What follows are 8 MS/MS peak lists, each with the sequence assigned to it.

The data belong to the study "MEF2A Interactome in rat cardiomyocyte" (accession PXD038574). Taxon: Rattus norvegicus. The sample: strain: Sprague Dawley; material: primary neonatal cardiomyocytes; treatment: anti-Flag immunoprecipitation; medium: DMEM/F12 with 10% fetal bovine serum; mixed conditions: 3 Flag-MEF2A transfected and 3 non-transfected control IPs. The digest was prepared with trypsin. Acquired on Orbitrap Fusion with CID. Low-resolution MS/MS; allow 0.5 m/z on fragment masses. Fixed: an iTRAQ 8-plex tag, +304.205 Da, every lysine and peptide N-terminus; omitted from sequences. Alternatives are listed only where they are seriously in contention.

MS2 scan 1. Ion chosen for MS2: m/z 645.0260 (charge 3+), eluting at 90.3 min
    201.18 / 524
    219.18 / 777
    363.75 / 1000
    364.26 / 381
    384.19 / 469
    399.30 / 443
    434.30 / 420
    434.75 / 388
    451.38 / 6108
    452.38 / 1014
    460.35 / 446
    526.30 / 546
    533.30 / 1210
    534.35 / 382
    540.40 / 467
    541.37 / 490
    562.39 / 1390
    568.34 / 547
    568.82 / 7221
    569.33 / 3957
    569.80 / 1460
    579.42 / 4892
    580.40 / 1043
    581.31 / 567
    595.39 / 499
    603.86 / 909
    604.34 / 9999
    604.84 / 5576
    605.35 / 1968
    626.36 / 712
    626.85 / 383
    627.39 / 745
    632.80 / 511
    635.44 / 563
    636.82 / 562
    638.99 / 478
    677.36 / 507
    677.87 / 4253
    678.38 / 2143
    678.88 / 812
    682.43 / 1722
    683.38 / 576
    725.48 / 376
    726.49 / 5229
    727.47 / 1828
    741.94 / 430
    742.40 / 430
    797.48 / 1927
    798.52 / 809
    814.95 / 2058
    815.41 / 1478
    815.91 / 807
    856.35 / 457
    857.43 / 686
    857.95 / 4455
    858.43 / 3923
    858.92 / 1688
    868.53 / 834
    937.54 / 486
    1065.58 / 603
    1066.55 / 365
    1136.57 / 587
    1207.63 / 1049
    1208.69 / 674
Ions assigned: {"363.75": "y3²⁺", "399.30": "y4²⁺", "434.75": "y5²⁺", "451.38": "y1", "452.38": "y1 13C", "460.35": "b6-H2O²⁺", "533.30": "b7²⁺", "562.39": "y2-NH3", "568.82": "b8²⁺", "579.42": "y2", "580.40": "y2 13C", "595.39": "b9-H2O²⁺", "604.34": "b9²⁺", "626.36": "y9²⁺", "677.87": "b10²⁺", "682.43": "b3", "683.38": "b3 13C", "726.49": "y3", "727.47": "y3 13C", "797.48": "y4", "798.52": "y4 13C", "868.53": "y5", "937.54": "b6", "1065.58": "b7", "1066.55": "b7 13C", "1136.57": "b8", "1207.63": "b9", "1208.69": "b9 13C"}
Rank 1: EFTPSAQAAFQK (0.99)
Monoisotopic mass: 1932.0566 Da; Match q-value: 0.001

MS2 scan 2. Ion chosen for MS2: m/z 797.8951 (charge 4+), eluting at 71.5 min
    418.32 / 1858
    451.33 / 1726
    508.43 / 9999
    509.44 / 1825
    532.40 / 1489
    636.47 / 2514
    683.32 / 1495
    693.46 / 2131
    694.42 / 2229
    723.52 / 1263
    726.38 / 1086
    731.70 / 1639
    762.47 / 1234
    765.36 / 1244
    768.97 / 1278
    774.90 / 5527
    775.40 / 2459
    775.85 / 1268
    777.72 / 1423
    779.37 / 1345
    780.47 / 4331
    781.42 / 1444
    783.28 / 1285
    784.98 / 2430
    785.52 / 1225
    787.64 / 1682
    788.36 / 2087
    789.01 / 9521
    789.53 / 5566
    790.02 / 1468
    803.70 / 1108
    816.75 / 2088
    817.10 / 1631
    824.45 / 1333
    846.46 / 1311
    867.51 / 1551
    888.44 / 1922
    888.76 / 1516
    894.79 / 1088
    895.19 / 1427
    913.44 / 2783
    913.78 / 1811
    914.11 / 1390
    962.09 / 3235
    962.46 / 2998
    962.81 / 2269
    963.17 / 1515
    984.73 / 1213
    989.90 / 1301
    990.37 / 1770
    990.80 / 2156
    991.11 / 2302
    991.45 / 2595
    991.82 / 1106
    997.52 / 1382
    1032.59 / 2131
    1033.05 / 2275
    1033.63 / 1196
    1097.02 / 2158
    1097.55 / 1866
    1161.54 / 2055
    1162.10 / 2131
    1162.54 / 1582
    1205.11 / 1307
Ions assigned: {"418.32": "b1", "451.33": "y1", "508.43": "y2", "509.44": "y2 13C", "532.40": "b2", "636.47": "y3", "723.52": "y4", "762.47": "y5-H2O or y12-H2O²⁺", "780.47": "y5", "781.42": "y5 13C", "789.01": "b9²⁺", "867.51": "y6", "1032.59": "b14²⁺", "1097.02": "b15²⁺", "1161.54": "b16²⁺", "1205.11": "b17²⁺"}
Rank 1: LNPNKDNDGASEEAEESGSQGK (0.99)
Monoisotopic mass: 3187.5997 Da; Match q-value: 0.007; Protein match: protein-serine/threonine phosphatase (Ppm1b, A0A0G2K7Q5)

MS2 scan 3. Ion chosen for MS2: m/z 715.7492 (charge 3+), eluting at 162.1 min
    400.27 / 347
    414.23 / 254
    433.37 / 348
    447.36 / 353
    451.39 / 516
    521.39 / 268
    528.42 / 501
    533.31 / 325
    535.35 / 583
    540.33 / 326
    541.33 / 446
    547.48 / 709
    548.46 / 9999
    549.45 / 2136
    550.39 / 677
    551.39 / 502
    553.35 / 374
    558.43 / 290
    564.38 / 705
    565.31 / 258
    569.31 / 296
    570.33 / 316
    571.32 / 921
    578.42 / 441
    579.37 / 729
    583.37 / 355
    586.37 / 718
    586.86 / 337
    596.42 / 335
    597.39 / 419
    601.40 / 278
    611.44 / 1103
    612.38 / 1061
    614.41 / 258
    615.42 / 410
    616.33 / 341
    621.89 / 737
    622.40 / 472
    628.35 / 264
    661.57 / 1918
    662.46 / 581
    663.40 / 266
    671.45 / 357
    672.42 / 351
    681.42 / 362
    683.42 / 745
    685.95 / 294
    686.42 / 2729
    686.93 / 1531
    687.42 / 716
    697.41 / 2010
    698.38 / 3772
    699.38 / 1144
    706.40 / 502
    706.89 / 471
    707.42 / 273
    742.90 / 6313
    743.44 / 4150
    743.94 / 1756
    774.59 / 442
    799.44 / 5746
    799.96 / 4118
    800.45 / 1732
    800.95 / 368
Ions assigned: {"451.39": "y1", "548.46": "y2", "549.45": "y2 13C", "661.57": "y3", "662.46": "y3 13C", "686.42": "b10²⁺", "742.90": "b11²⁺", "774.59": "y4", "799.44": "b12²⁺"}
Rank 1: LSAFGEYVAEILPK (0.90)
Monoisotopic mass: 2144.2343 Da; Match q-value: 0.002

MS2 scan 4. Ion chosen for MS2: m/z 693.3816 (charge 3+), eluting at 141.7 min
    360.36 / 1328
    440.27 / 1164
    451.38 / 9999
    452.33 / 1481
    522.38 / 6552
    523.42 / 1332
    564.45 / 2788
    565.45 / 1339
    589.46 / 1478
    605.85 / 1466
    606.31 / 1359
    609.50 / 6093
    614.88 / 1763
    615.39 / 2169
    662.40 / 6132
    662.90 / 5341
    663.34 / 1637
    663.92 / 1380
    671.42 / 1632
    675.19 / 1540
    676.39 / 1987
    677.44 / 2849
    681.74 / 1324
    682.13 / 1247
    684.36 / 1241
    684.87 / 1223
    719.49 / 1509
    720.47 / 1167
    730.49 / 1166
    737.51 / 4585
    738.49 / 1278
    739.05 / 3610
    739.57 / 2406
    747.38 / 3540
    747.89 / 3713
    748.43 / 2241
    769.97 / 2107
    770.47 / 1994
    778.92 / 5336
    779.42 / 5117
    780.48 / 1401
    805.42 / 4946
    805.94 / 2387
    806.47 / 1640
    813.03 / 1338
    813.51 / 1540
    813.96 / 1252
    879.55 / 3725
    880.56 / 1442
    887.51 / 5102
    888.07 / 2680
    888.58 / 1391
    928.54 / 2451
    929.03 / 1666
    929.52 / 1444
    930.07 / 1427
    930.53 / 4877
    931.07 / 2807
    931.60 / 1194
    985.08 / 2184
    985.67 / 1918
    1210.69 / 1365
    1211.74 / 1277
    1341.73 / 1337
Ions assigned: {"451.38": "y1", "452.33": "y1 13C", "522.38": "y2", "523.42": "y2 13C", "605.85": "b9-H2O²⁺", "609.50": "y3", "614.88": "b9²⁺", "662.40": "b10-H2O²⁺", "671.42": "b10²⁺", "719.49": "y4-H2O", "737.51": "y4", "738.49": "y4 13C", "769.97": "b12-H2O²⁺", "778.92": "b12²⁺", "805.42": "b13-H2O²⁺", "879.55": "b6", "880.56": "b6 13C", "1210.69": "b9-H2O", "1211.74": "b9-H2O 13C", "1341.73": "b10"}
Rank 1: GSIFAVFDSIQSAK (0.90)
Monoisotopic mass: 2077.1669 Da; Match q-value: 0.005

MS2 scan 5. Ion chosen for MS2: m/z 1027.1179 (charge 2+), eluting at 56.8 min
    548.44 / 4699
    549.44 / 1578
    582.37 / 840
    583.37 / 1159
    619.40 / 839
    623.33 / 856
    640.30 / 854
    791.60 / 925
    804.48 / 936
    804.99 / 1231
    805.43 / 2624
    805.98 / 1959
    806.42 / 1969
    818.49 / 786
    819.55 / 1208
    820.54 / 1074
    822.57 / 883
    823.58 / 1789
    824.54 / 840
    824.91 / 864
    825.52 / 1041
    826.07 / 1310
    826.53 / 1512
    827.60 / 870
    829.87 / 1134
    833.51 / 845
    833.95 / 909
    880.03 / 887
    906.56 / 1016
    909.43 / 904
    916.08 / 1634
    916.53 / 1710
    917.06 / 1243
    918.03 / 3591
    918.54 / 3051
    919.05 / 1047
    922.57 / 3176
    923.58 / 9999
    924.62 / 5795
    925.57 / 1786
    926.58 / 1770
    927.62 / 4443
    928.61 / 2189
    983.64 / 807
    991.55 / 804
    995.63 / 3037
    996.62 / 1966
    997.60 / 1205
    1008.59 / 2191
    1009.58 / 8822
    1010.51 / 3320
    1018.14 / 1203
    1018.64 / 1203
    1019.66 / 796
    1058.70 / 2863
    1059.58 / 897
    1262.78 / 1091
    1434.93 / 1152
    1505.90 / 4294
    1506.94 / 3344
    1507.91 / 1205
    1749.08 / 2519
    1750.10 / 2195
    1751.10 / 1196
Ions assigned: {"548.44": "y2", "549.44": "y2 13C", "619.40": "y3", "791.60": "y5", "995.63": "b3", "996.62": "b3 13C", "1018.14": "p-H2O²⁺", "1058.70": "y8", "1059.58": "y8 13C", "1262.78": "b6", "1434.93": "b8", "1505.90": "b9", "1506.94": "b9 13C"}
Rank 1: EEKPAVTAAPK (0.90)
Monoisotopic mass: 2052.2347 Da; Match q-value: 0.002; Protein match: Alpha-crystallin B chain (Cryab, P23928)

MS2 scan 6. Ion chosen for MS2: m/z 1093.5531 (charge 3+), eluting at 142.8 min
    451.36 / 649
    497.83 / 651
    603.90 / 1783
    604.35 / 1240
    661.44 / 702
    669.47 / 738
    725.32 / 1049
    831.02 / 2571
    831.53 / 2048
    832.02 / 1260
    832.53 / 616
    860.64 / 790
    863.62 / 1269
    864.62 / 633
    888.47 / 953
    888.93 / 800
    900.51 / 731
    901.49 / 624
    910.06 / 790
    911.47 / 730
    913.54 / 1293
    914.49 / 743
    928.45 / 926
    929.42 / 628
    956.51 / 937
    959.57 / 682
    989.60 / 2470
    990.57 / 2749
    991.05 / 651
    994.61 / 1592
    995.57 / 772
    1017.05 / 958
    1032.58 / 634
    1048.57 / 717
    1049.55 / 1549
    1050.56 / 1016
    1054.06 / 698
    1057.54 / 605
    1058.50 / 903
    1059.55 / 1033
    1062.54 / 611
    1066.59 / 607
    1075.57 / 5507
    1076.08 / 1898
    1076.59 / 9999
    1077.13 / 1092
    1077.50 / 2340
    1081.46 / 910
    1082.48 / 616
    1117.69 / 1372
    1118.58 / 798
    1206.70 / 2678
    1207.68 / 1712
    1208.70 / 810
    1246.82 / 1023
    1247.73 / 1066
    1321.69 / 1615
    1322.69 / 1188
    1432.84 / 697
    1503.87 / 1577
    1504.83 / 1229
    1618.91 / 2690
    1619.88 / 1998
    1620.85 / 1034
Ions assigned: {"451.36": "y1", "497.83": "y6²⁺", "603.90": "y8²⁺", "661.44": "y9²⁺", "669.47": "y3", "831.02": "y12²⁺", "860.64": "b5", "888.47": "y13²⁺", "900.51": "b6-NH3", "990.57": "a7", "994.61": "y6", "995.57": "y6 13C", "1017.05": "y15²⁺", "1076.59": "b17-H2O²⁺", "1081.46": "y16²⁺", "1117.69": "b8", "1118.58": "b8 13C", "1206.70": "y8", "1207.68": "y8 13C", "1246.82": "b9", "1321.69": "y9", "1322.69": "y9 13C", "1432.84": "b10", "1503.87": "b11", "1504.83": "b11 13C", "1618.91": "b12", "1619.88": "b12 13C"}
Rank 1: VWGNVGTVEWADPIEDPDPEVM(+15.99)AK (0.90)
Monoisotopic mass: 3277.6427 Da; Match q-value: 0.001

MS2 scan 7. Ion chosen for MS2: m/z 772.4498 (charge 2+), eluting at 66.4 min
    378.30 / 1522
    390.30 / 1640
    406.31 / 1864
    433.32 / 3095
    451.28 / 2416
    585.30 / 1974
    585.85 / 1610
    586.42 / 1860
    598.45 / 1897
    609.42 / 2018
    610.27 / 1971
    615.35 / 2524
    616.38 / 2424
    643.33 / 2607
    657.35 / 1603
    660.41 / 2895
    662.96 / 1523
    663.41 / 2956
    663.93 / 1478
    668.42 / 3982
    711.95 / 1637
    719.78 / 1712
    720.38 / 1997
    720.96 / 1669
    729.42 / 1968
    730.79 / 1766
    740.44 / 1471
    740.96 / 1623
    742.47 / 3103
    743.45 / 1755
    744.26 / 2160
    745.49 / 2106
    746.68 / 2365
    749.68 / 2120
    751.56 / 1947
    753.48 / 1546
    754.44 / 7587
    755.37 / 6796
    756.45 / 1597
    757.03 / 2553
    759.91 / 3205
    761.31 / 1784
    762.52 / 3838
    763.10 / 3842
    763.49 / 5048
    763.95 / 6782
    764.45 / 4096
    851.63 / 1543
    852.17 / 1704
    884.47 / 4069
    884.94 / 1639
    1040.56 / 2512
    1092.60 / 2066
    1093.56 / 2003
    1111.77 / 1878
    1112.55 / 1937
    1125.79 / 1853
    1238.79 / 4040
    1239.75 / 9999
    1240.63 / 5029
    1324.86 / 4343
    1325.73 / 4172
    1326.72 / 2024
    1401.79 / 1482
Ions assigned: {"433.32": "b1 or y1-H2O", "451.28": "y1", "609.42": "y3", "643.33": "b4-NH3", "660.41": "b4", "720.38": "y4-NH3", "763.49": "p-H2O²⁺", "884.47": "y5", "1040.56": "y7"}
Rank 1: QAGVFQSAK (0.95)
Monoisotopic mass: 1542.8980 Da; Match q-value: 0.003; Protein match: Cytochrome c oxidase subunit 6C-2 (Cox6c2, P11951)

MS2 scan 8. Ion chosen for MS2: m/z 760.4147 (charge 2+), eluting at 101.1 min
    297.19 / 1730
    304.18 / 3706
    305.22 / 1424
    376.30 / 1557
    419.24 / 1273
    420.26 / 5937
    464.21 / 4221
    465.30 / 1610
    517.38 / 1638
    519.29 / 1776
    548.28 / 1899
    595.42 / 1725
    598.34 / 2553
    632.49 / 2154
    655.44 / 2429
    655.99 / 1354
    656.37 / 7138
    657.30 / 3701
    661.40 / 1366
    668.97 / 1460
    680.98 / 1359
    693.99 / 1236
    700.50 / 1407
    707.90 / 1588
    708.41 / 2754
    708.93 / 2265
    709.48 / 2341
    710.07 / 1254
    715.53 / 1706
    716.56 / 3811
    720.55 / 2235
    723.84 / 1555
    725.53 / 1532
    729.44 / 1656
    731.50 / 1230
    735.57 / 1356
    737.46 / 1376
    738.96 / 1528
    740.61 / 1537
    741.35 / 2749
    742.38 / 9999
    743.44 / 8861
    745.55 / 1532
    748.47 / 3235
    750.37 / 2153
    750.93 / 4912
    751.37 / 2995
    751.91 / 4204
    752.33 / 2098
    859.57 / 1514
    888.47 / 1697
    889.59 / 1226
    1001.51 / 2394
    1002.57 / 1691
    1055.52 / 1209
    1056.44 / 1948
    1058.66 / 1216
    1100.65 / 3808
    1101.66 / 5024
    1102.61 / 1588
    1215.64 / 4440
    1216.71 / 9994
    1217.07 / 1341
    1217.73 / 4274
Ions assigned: {"304.18": "y2", "419.24": "y3", "420.26": "b1", "519.29": "b2", "548.28": "y4", "632.49": "b3", "745.55": "b4", "750.93": "p-H2O²⁺", "888.47": "y7", "889.59": "y7 13C", "1001.51": "y8", "1002.57": "y8 13C", "1100.65": "y9", "1101.66": "b7", "1102.61": "b7 13C", "1216.71": "b8"}
Rank 1: DVLLQVEDER (0.99)
Monoisotopic mass: 1518.8196 Da; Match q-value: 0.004; Protein match: Myosin-9 (Myh9, Q62812)